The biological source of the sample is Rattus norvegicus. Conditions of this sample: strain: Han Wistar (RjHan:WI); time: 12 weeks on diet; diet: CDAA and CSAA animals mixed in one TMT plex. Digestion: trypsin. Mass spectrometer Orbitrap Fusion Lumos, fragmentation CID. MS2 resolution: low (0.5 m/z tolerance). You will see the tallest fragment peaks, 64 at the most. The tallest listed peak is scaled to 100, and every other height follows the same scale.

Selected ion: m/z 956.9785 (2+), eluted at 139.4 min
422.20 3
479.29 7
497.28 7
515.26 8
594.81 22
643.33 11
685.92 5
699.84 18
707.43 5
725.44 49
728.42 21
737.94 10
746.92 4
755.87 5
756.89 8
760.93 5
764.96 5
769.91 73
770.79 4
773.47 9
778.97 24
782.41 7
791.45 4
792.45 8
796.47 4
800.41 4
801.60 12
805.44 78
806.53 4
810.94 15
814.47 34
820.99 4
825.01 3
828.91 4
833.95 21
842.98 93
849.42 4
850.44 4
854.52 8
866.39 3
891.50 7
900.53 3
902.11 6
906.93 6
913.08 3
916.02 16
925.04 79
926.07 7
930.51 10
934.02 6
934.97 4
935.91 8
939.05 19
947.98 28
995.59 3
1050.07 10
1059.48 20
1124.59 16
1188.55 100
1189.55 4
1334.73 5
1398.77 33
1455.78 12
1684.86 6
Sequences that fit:
- [TMT6plex]-ISM[Oxidation]SHEEEPLGTAGPL, near certain
PTMs: a TMT 6/10/11-plex tag on the N-terminus and oxidation on M3
Calculated mass: 1911.9451 Da
Explained intensity: 69%
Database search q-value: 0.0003
Neutral mass: 1911.942 Da
Specificity: one end was not made by the enzyme
Residues whose order the peaks leave open: I1-H5
Fragment annotation:
422.20 3 n/a
479.29 7 n/a
497.28 7 y6-H2O
515.26 8 y6
594.81 22 b8++
643.33 11 b9++
685.92 5 n/a
699.84 18 b10++
707.43 5 y8-H2O
725.44 49 y8
728.42 21 b11++
737.94 10 n/a
746.92 4 n/a
755.87 5 n/a
756.89 8 n/a
760.93 5 n/a
764.96 5 n/a
769.91 73 b12-H2O++
770.79 4 n/a
773.47 9 a5
778.97 24 b12++
782.41 7 n/a
791.45 4 n/a
792.45 8 n/a
796.47 4 n/a
800.41 4 n/a
801.60 12 b5
805.44 78 b13-H2O++
806.53 4 n/a
810.94 15 n/a
814.47 34 b13++
820.99 4 n/a
825.01 3 n/a
828.91 4 n/a
833.95 21 b14-H2O++
842.98 93 b14++
849.42 4 n/a
850.44 4 n/a
854.52 8 y9
866.39 3 n/a
891.50 7 b15++
900.53 3 n/a
902.11 6 n/a
906.93 6 n/a
913.08 3 n/a
916.02 16 n/a
925.04 79 n/a
926.07 7 n/a
930.51 10 b6
934.02 6 n/a
934.97 4 n/a
935.91 8 n/a
939.05 19 n/a
947.98 28 p-H2O++
995.59 3 n/a
1050.07 10 n/a
1059.48 20 b7
1124.59 16 n/a
1188.55 100 b8
1189.55 4 b8 isotope
1334.73 5 n/a
1398.77 33 b10
1455.78 12 b11
1684.86 6 b14